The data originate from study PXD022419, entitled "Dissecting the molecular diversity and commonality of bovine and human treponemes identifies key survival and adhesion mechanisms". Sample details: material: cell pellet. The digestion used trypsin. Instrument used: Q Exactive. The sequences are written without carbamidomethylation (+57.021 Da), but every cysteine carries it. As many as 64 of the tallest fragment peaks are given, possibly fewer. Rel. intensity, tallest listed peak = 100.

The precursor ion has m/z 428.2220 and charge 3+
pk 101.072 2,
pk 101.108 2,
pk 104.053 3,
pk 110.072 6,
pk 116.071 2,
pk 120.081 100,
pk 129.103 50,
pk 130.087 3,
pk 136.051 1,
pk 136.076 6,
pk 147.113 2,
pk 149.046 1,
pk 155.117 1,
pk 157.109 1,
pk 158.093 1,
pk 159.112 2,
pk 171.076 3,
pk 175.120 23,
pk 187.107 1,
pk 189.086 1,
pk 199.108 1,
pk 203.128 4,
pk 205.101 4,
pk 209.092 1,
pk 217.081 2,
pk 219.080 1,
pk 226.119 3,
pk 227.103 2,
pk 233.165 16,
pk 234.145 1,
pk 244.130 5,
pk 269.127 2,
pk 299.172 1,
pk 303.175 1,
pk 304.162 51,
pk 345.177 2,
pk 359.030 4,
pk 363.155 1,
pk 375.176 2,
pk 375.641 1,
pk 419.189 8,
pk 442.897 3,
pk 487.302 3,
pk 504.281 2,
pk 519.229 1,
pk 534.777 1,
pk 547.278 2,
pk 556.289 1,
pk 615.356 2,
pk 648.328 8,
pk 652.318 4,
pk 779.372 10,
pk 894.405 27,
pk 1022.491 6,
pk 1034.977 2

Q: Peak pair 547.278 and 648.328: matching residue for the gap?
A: A difference of 101.050 is observed; it matches threonine (T), residue mass 101.048.

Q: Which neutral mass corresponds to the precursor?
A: Mass (neutral) 1281.644 Da, computed as (m/z − 1.00728) × 3.

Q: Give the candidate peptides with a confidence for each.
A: FIKDMTKDER (prob. 99%)

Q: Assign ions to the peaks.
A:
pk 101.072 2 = none,
pk 101.108 2 = imm K,
pk 104.053 3 = imm M,
pk 110.072 6 = none,
pk 116.071 2 = none,
pk 120.081 100 = imm F,
pk 129.103 50 = none,
pk 130.087 3 = none,
pk 136.051 1 = none,
pk 136.076 6 = none,
pk 147.113 2 = none,
pk 149.046 1 = none,
pk 155.117 1 = none,
pk 157.109 1 = y1-18,
pk 158.093 1 = y1-17,
pk 159.112 2 = none,
pk 171.076 3 = none,
pk 175.120 23 = y1,
pk 187.107 1 = none,
pk 189.086 1 = none,
pk 199.108 1 = none,
pk 203.128 4 = none,
pk 205.101 4 = none,
pk 209.092 1 = none,
pk 217.081 2 = none,
pk 219.080 1 = none,
pk 226.119 3 = none,
pk 227.103 2 = none,
pk 233.165 16 = a2,
pk 234.145 1 = none,
pk 244.130 5 = b4-17^2+,
pk 269.127 2 = none,
pk 299.172 1 = none,
pk 303.175 1 = none,
pk 304.162 51 = y2,
pk 345.177 2 = TKD internal,
pk 359.030 4 = none,
pk 363.155 1 = none,
pk 375.176 2 = none,
pk 375.641 1 = none,
pk 419.189 8 = y3,
pk 442.897 3 = none,
pk 487.302 3 = none,
pk 504.281 2 = b4,
pk 519.229 1 = none,
pk 534.777 1 = none,
pk 547.278 2 = y4,
pk 556.289 1 = none,
pk 615.356 2 = none,
pk 648.328 8 = y5,
pk 652.318 4 = none,
pk 779.372 10 = y6,
pk 894.405 27 = y7,
pk 1022.491 6 = y8,
pk 1034.977 2 = none

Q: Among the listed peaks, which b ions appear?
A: b4.

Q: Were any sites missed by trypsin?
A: It contains 2, located after K3 and K7.